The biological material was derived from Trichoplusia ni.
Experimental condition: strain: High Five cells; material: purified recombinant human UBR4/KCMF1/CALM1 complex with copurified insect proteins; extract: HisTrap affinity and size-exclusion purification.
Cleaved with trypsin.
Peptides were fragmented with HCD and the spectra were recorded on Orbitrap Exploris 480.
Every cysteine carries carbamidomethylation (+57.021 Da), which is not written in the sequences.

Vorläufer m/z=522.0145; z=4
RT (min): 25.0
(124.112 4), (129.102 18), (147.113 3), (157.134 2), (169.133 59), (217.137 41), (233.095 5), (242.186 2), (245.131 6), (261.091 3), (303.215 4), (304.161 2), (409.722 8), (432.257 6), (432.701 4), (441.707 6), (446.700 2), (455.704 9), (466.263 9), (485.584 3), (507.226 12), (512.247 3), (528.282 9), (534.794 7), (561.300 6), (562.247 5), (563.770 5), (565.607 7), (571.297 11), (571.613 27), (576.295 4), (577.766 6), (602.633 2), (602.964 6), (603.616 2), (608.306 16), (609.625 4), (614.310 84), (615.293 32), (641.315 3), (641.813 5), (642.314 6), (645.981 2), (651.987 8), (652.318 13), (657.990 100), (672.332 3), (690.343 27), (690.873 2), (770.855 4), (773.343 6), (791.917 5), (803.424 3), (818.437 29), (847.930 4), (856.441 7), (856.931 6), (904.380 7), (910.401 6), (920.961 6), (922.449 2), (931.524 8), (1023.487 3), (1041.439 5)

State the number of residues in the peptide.
It has 16 residues.

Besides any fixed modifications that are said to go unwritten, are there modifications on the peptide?
No.

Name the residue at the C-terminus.
Lysine, i.e. K.

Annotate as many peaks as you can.
ion	m/z
y1 +K	147.11
y2 +R	303.22
y3 +E	432.26
y4 +E	561.30
y5 +E	690.34
y6 +K	818.44
y6++	409.72
y7 +L	931.52
y7++	466.26
y8++ +H	534.79
y12++	791.92
y12+++	528.28
y13++ +E	856.44
y13+++	571.30
y14++ +E	920.96
y14+++	614.31
y15+++ +M	657.99
b2 +LM	245.13
b9++	577.77
y1-H2O	129.10
y5-H2O	672.33
y13-NH3++	847.93
a2	217.14
int ME-CO	233.10
int LK	242.19
int ME	261.09

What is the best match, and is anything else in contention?
  LMEETRQEHLKEEERK | 0.99

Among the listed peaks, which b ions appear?
b2 and b9.

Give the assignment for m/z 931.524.
Ion y7 is the peak at m/z 931.524: the last 7 residues (LKEEERK), charge 1+.

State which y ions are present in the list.
y1, y2, y3, y4, y5, y6, y7, y8, y12, y13, y14 and y15.